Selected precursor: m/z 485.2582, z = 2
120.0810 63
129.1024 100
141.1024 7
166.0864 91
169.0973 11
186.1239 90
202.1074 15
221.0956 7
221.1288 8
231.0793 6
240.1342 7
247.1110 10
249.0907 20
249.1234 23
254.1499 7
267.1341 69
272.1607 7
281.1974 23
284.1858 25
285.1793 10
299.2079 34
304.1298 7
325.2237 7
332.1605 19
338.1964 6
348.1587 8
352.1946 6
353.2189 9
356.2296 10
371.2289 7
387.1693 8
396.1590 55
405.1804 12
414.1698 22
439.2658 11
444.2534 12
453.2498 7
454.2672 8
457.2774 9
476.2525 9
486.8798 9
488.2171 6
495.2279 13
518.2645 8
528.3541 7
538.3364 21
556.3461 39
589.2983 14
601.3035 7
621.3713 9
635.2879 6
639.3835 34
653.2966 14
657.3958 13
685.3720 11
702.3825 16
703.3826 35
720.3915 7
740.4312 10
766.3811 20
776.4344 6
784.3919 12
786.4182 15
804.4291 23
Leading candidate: GKIGTVM[+15.9949]TF, almost certain
Monoisotopic mass: 968.5001 Da
Mass error: +1.8 ppm
Backbone bonds with an ion: 7 of 8
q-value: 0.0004
Taxon: Homo sapiens
Stretches of unproven order: G1-K2
Peak annotations: 120.0810 = immonium F, 166.0864 = y1+, 169.0973 = b2-NH3+, 186.1239 = b2+, 221.0956 = internal M[+15.9949]T-CO, 231.0793 = internal M[+15.9949]T-H2O, 247.1110 = internal VM[+15.9949], 249.0907 = internal M[+15.9949]T, 249.1234 = y2-H2O+, 254.1499 = internal IGT-H2O, 267.1341 = y2+, 272.1607 = internal IGT, 281.1974 = b3-H2O+, 299.2079 = b3+, 348.1587 = internal TVM[+15.9949], 352.1946 = b7++, 356.2296 = b4+, 371.2289 = internal IGTV, 396.1590 = y3-H2O+, 405.1804 = internal GTVM[+15.9949], 414.1698 = y3+, 439.2658 = b5-H2O+, 457.2774 = b5+, 476.2525 = prec-H2O++, 495.2279 = y4-H2O+, 528.3541 = a6+, 538.3364 = b6-H2O+, 556.3461 = b6+, 639.3835 = b7-CH4SO+, 653.2966 = y6-H2O+, 685.3720 = b7-H2O+, 703.3826 = b7+, 720.3915 = y7-CH4SO+, 740.4312 = b8-CH4SO+, 766.3811 = y7-H2O+, 776.4344 = a8+, 784.3919 = y7+, 786.4182 = b8-H2O+, 804.4291 = b8+

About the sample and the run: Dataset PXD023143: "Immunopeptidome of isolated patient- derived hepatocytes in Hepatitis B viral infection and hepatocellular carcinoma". Material from Homo sapiens was analysed. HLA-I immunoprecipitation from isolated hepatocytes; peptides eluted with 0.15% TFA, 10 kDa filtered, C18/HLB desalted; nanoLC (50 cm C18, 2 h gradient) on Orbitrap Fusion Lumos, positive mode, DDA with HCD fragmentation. Sample conditions: extract: HLA-I bound peptides (immunoprecipitation). Peptides analyzed as is, no protease digest. Note that the data were acquired on Orbitrap Fusion Lumos with HCD fragmentation.